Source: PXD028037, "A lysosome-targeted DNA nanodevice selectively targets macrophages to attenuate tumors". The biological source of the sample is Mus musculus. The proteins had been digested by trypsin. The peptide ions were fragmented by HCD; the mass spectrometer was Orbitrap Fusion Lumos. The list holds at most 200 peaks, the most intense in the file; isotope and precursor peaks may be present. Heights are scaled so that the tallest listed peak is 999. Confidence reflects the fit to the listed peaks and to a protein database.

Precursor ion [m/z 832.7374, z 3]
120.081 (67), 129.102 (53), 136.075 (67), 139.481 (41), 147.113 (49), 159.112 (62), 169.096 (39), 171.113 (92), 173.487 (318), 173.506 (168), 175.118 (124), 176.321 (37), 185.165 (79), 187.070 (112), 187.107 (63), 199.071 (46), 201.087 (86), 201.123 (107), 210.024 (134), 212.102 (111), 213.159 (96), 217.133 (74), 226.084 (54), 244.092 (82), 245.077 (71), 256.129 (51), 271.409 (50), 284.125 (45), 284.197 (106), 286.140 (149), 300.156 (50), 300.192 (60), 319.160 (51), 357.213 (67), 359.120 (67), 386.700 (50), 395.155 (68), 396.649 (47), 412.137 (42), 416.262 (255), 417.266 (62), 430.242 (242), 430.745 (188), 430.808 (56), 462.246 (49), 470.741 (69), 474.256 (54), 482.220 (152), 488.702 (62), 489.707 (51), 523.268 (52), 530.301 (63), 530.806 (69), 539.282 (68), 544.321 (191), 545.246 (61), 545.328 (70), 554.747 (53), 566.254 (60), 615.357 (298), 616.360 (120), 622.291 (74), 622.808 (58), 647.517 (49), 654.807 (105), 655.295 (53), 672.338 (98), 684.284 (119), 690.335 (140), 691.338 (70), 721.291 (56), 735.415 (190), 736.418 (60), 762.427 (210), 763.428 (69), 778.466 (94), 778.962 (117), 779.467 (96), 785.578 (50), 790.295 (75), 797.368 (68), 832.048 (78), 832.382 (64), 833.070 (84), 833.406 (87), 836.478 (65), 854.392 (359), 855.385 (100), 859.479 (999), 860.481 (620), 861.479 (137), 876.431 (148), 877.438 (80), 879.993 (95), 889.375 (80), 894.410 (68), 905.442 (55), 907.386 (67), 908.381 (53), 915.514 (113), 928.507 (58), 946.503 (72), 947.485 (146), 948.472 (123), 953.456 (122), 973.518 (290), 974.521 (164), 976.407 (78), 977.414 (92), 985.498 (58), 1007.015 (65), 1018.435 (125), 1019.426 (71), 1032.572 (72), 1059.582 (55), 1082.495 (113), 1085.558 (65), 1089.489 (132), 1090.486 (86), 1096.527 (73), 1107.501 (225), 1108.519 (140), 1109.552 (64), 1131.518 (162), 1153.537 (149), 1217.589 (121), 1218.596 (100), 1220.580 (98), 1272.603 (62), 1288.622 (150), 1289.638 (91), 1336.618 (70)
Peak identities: y1 at 147.113 | y3 at 319.160 | y4 at 482.220 | y6 at 684.284 | y7 at 797.368 | y8 at 854.392 | y9 at 953.456 | y10 at 1082.495 | y11 at 1153.537 | b9 at 889.375 | b10 at 1018.435 | b11 at 1131.518 | y1-H2O at 129.102 | b7-H2O at 655.295 | imm(Y) at 136.075
Peptide call: LAENSASSEELLVAEVGISDYGDK, 90%
PTMs: none
Error: -0.5 ppm
Intensity explained: 12%
Protein: Endoplasmic reticulum resident protein 29 (Erp29, P57759)
Measured neutral mass: 2495.190 Da
Probably co-isolated: IVSGHLQPNLVDLC(+57.02)ASVAELDDK [z=3] - b2 at 213.159 | b3 at 300.192 | b4 at 357.213 | y6 at 690.335 | b7 at 735.415 | y8 at 876.431 | y10 at 1107.501 | y11 at 1220.580